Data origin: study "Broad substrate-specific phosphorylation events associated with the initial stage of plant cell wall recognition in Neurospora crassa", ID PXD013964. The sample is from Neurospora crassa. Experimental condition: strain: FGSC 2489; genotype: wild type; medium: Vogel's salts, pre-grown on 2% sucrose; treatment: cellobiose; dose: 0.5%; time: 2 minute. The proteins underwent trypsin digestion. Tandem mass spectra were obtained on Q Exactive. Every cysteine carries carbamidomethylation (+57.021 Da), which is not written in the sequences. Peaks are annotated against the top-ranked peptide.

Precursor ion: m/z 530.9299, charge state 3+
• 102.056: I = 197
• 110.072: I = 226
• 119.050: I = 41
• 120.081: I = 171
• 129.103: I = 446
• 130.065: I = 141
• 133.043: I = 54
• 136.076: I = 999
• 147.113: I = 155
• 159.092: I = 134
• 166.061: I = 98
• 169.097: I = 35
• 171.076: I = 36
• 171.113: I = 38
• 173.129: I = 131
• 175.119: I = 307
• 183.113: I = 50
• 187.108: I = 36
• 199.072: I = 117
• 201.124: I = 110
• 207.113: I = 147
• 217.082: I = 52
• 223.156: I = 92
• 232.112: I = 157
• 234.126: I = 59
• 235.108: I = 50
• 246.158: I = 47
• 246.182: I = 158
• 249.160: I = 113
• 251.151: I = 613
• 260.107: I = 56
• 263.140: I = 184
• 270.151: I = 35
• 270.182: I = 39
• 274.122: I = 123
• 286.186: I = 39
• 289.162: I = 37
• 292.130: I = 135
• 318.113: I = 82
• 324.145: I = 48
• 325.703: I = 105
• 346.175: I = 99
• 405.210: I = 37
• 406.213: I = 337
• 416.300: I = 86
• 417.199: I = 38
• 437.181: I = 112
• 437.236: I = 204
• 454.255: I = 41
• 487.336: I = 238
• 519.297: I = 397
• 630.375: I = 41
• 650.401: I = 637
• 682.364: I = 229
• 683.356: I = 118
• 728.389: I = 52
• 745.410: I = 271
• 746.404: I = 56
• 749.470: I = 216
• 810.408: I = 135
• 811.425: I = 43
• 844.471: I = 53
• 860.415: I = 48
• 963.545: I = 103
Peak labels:
m/z 102.056: imm E
m/z 110.072: imm H
m/z 129.103: y(1)-H2O
m/z 133.043: imm C(cam)
m/z 136.076: imm Y
m/z 147.113: y(1)
m/z 159.092: imm W
m/z 223.156: a(2)
m/z 246.182: y(2)
m/z 251.151: b(2)
m/z 292.130: internal-GAY
m/z 406.213: y(3)
m/z 519.297: y(4)
m/z 682.364: y(5)
Peptide: LHWQSEGAYLCVK
Confidence in the match: firm
Molecular formula: C72H107N19O20S
Theoretical neutral mass: 1589.7660 Da
Precursor mass error: +1.1 ppm
Share of listed intensity explained: 44%
Neutral mass: 1589.768 Da
Residues whose order the peaks leave open: L1-H2, W3-A8